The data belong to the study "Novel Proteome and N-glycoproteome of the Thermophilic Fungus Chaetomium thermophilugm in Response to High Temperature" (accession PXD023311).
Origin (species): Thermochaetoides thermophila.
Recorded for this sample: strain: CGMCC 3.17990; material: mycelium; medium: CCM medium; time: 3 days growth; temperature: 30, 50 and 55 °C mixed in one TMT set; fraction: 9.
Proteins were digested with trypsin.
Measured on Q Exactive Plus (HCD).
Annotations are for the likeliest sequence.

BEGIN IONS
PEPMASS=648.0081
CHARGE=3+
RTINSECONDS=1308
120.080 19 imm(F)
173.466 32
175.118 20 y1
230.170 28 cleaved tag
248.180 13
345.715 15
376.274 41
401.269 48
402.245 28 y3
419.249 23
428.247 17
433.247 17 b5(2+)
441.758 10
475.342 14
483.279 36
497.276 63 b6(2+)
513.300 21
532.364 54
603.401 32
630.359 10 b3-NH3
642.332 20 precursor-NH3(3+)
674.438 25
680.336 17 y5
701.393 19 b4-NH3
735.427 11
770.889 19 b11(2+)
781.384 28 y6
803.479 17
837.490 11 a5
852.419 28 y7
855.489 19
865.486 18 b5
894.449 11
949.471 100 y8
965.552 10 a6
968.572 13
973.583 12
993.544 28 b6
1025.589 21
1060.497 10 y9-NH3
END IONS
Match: (+229.16)-RFNAFQPATYDLNR
Probability correct: 99%
Calculated monoisotopic mass: 1941.0060 Da
Precursor mass error: -1.8 ppm
Share of listed intensity explained: 50%
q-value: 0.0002
Stretches of unproven order: R1-F5, Y10-D11, L12-N13